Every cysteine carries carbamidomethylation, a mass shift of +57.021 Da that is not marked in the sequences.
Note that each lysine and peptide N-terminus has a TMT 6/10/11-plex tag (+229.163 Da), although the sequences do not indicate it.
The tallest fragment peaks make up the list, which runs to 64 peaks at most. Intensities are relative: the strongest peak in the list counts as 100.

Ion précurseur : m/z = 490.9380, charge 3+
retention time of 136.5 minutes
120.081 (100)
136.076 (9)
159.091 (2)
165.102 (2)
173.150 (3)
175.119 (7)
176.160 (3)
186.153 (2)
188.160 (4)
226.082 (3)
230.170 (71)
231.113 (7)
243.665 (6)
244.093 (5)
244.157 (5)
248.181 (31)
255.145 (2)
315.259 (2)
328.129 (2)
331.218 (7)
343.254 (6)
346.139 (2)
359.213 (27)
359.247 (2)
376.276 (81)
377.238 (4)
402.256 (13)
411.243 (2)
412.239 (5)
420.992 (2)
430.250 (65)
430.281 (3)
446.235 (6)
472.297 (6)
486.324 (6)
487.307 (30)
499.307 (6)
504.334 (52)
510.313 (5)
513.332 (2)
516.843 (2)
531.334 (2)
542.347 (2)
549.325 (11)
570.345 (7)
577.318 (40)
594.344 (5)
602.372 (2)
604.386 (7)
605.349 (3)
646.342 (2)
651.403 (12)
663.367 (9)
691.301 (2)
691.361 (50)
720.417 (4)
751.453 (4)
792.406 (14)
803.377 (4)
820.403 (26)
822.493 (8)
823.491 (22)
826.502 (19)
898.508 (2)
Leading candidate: EAFNEFQK, 99%
PTMs: only the fixed ones | Elemental formula: C62[13C]8H105N13[15N]2O19 | Calculated mass: 1469.7920 Da | Mass error: +0.1 ppm | Cleavages seen: 7 of 7 | Organism: Homo sapiens
Fragment assignments:
120.081 (100) [Imm-F]
136.076 (9) [unassigned]
159.091 (2) [unassigned]
165.102 (2) [unassigned]
173.150 (3) [unassigned]
175.119 (7) [unassigned]
176.160 (3) [unassigned]
186.153 (2) [unassigned]
188.160 (4) [unassigned]
226.082 (3) [int(NE-18)]
230.170 (71) [intact tag]
231.113 (7) [unassigned]
243.665 (6) [unassigned]
244.093 (5) [int(NE)]
244.157 (5) [y2-17^2+]
248.181 (31) [unassigned]
255.145 (2) [unassigned]
315.259 (2) [unassigned]
328.129 (2) [unassigned]
331.218 (7) [a1]
343.254 (6) [unassigned]
346.139 (2) [unassigned]
359.213 (27) [b1]
359.247 (2) [y1-17]
376.276 (81) [y1]
377.238 (4) [unassigned]
402.256 (13) [a2]
411.243 (2) [unassigned]
412.239 (5) [b2-18]
420.992 (2) [unassigned]
430.250 (65) [b2]
430.281 (3) [unassigned]
446.235 (6) [unassigned]
472.297 (6) [unassigned]
486.324 (6) [y2-18]
487.307 (30) [y2-17]
499.307 (6) [unassigned]
504.334 (52) [y2]
510.313 (5) [unassigned]
513.332 (2) [unassigned]
516.843 (2) [unassigned]
531.334 (2) [unassigned]
542.347 (2) [unassigned]
549.325 (11) [a3]
570.345 (7) [unassigned]
577.318 (40) [b3]
594.344 (5) [unassigned]
602.372 (2) [unassigned]
604.386 (7) [unassigned]
605.349 (3) [unassigned]
646.342 (2) [unassigned]
651.403 (12) [y3]
663.367 (9) [a4]
691.301 (2) [unassigned]
691.361 (50) [b4]
720.417 (4) [unassigned]
751.453 (4) [unassigned]
792.406 (14) [a5]
803.377 (4) [b5-17]
820.403 (26) [b5]
822.493 (8) [unassigned]
823.491 (22) [unassigned]
826.502 (19) [unassigned]
898.508 (2) [unassigned]

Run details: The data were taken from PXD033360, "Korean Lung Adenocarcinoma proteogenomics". Sample origin: Homo sapiens. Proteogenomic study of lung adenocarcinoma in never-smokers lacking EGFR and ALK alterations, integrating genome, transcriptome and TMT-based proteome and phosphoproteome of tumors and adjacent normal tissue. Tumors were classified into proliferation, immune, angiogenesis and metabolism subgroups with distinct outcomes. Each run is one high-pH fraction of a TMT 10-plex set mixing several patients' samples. Conditions of this sample: material: lung tissue; clinical group: never-smoker lung adenocarcinoma without EGFR or ALK alteration; extract: tryptic peptides, high-pH reversed-phase fraction, global proteome; fraction: 13. The protein sample was treated with trypsin for digestion. Tandem mass spectra were obtained on Q Exactive by means of HCD fragmentation.